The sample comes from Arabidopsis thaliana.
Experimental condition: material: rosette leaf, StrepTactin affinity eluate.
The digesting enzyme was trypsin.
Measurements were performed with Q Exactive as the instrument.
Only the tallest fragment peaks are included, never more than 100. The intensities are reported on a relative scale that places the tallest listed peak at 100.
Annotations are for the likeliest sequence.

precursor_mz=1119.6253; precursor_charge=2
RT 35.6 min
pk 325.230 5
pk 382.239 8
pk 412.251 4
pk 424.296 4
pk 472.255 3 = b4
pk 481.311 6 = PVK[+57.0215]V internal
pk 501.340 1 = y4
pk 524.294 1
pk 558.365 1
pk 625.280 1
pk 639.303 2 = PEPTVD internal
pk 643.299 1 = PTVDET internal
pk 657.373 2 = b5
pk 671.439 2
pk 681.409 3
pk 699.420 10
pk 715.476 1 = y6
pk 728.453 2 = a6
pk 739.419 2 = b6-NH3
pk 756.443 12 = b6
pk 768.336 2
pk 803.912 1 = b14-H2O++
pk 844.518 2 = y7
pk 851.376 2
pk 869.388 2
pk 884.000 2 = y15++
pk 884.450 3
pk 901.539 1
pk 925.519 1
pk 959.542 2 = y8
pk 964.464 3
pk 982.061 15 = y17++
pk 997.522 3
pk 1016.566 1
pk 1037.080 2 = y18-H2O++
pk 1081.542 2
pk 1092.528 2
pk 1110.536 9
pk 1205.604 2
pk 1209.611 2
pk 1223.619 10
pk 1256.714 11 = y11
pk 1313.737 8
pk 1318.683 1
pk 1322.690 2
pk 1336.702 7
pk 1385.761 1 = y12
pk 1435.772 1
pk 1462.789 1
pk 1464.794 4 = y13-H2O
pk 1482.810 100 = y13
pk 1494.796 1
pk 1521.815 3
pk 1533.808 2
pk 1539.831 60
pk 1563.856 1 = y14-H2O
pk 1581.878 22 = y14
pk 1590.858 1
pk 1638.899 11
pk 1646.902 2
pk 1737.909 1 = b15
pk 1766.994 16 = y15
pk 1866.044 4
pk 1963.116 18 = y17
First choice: FQPVK[+57.0215]VPEPTVDETIQILK
Certainty: possible, 60%
Alternatives: FQPVKVPEPTVD[+57.0215]ETIQILK - unlikely, 5%; FQPVKVPEPTVDE[+57.0215]TIQILK - unlikely, 5%
Same sequence; the site is what is uncertain.